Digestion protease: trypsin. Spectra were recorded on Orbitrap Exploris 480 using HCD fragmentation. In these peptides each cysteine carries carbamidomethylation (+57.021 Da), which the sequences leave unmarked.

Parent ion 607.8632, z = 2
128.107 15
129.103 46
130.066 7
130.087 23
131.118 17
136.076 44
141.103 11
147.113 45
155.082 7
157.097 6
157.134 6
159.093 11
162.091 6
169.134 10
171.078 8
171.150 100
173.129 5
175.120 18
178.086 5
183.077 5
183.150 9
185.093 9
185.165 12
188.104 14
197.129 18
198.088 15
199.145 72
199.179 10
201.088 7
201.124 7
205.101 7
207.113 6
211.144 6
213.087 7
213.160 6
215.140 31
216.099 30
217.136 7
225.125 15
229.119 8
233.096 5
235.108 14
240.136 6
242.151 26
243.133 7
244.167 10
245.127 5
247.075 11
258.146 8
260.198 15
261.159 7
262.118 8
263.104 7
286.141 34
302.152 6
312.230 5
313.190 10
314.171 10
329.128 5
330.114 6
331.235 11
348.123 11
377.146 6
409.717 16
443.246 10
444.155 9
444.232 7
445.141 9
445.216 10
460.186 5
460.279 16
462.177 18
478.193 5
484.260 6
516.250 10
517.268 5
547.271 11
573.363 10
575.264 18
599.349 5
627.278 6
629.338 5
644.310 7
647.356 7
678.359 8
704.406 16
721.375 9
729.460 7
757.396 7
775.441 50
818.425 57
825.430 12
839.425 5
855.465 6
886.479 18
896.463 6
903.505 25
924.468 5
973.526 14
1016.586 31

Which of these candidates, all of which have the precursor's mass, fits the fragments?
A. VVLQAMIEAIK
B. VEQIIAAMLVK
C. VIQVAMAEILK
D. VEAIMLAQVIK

A = VVLQAMIEAIK. How many b and y ions match? 11 for A, 2 for B, 6 for C and 3 for D.

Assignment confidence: high, 99%
Matched peaks:
mz,ion
171.150,a2
199.145,b2
775.441,y7
129.103,y1-H2O
147.113,y1
1016.586,y9
903.505,y8
130.087,y1-NH3
886.479,y8-NH3
704.406,y6
460.279,y4
260.198,y2
331.235,y3
573.363,y5
445.216,internal-AMIE
314.171,internal-IEA
313.190,internal-LQA
444.232,internal-LQAM
599.349,p-NH3 2+
312.230,b3